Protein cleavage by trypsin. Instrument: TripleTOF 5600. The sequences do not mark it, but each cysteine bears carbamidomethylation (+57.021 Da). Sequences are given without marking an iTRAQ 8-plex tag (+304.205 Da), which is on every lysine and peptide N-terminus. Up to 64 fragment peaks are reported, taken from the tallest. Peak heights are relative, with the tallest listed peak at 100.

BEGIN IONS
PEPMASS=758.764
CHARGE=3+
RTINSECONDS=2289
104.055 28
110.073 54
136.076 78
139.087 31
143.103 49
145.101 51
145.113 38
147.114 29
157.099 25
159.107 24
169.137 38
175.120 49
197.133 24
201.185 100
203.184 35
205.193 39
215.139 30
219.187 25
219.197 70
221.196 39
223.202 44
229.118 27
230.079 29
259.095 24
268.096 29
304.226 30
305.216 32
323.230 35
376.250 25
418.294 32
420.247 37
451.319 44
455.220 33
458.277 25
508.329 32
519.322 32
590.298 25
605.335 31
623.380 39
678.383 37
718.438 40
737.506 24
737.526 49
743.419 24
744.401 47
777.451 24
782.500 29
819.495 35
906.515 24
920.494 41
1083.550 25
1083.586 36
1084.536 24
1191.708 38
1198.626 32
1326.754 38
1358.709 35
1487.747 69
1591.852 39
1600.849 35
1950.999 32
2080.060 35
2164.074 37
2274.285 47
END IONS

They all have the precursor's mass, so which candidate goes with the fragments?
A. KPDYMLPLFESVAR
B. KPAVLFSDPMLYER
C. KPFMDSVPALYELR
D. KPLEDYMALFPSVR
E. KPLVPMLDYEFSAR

D; KPLEDYMALFPSVR. Count of matched b and y ions: 2 for A, 2 for B, 2 for C, 9 for D and 2 for E.

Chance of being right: 99%
Assignments: [(104.055, "M immonium"), (136.076, "Y immonium"), (175.120, "y1"), (458.277, "y4"), (605.335, "y5"), (718.438, "y6"), (737.506, "b1"), (743.419, "b7++"), (920.494, "y8"), (1083.550, "y9"), (1191.708, "b5")]